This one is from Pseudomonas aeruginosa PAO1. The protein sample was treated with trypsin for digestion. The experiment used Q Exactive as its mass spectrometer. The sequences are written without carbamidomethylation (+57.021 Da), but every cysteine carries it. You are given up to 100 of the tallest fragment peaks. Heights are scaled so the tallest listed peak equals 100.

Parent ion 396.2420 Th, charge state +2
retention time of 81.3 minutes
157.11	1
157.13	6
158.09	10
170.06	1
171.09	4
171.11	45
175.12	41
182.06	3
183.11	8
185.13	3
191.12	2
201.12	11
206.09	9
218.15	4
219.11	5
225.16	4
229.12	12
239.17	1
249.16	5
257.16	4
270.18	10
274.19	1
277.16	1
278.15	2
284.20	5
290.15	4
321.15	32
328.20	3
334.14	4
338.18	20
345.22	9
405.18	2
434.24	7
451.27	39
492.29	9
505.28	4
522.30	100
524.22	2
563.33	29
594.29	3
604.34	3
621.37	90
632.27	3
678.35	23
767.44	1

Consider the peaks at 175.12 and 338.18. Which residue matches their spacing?
Gap: 163.06 | Match: tyrosine (Y) | Residue mass: 163.06

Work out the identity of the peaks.
175.12: y1
338.18: y2
451.27: y3
522.30: y4
621.37: y5
171.11: b2
270.18: b3
157.11: y1-H2O
158.09: y1-NH3
321.15: y2-NH3
434.24: y3-NH3
505.28: y4-NH3
604.34: y5-NH3
157.13: internal-AI-CO
185.13: internal-AI
249.16: internal-IY-CO
277.16: internal-IY
284.20: internal-IVA

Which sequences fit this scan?
GIVAIYR (99%)

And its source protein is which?
Multidrug efflux outer membrane protein OprN (oprN, Q9I0Y7), residues 456 to 462.

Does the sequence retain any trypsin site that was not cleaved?
No site was missed.

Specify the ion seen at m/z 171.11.
The peak at m/z 171.11 belongs to b2, i.e. the first 2 residues (GI), charge 1+.